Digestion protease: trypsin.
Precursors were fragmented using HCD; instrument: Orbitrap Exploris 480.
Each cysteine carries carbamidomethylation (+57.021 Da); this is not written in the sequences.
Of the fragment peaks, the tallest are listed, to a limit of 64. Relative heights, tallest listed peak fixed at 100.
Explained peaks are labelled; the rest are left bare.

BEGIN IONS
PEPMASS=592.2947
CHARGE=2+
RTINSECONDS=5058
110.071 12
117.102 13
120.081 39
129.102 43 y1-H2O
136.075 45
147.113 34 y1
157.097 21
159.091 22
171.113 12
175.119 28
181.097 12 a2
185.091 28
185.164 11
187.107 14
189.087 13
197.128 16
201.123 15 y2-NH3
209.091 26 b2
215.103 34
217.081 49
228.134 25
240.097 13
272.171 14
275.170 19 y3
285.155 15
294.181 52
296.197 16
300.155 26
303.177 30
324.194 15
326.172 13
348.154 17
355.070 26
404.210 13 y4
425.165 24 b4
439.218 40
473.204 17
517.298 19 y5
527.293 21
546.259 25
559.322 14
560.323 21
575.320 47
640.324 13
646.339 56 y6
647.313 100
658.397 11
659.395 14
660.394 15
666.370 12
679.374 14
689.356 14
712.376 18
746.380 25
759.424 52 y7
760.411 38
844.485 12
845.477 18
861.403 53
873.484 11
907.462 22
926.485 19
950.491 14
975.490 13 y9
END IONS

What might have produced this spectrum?
(pyro)-QPSEIELEGAK
Certainty: almost certain

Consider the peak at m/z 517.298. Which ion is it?
The m/z 517.298 peak is y5, meaning the last 5 residues (LEGAK), charge 1+.

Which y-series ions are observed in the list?
y1, y3, y4, y5, y6, y7 and y9.

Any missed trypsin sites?
No missed sites.

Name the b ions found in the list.
b2 and b4.